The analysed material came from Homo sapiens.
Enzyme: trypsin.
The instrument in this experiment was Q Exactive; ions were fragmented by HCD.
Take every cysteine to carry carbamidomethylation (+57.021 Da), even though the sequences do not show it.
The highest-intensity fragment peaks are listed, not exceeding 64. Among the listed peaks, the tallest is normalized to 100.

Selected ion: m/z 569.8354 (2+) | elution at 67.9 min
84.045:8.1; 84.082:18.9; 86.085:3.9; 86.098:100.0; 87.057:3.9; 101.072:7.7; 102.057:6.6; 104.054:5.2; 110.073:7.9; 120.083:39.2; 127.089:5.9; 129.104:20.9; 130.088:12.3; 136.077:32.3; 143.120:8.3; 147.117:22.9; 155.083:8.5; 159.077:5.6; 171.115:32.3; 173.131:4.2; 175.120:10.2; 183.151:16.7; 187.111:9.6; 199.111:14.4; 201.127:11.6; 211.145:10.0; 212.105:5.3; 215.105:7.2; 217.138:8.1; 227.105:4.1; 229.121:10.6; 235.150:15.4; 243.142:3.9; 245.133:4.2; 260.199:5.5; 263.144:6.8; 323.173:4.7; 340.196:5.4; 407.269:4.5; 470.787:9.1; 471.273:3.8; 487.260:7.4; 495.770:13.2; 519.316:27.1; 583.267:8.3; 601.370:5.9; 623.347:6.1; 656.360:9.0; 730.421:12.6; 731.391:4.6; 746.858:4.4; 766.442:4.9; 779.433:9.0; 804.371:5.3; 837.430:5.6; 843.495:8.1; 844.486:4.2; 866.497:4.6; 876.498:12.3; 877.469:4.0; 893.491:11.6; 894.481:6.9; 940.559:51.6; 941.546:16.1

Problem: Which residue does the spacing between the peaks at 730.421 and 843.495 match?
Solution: They sit 113.074 apart, and that matches leucine or isoleucine (L/I) (residue mass 113.084).

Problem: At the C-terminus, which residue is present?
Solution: Arginine, R.

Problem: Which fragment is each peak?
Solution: 84.045 imm. E-H2O | 86.098 imm. L/I | 102.057 imm. E | 171.115 a2+ | 175.120 y1+ | 199.111 b2+ | 470.787 y8++ | 519.316 y9++ | 601.370 y5+ | 730.421 y6+ | 843.495 y7+ | 940.559 y8+

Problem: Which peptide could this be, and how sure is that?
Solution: TPPLELLAER (prob. 0.99)

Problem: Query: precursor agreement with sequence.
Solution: Using the theoretical m/z of 569.8270, one obtains an error of +14.8 ppm.

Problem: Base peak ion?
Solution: At m/z 86.098: imm. L/I, corresponding to the immonium ion of leucine or isoleucine.

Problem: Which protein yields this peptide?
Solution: [F-actin]-monooxygenase MICAL2 (MICAL2, O94851), residues 432 to 441.

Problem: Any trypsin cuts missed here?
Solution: Missed cleavages: none.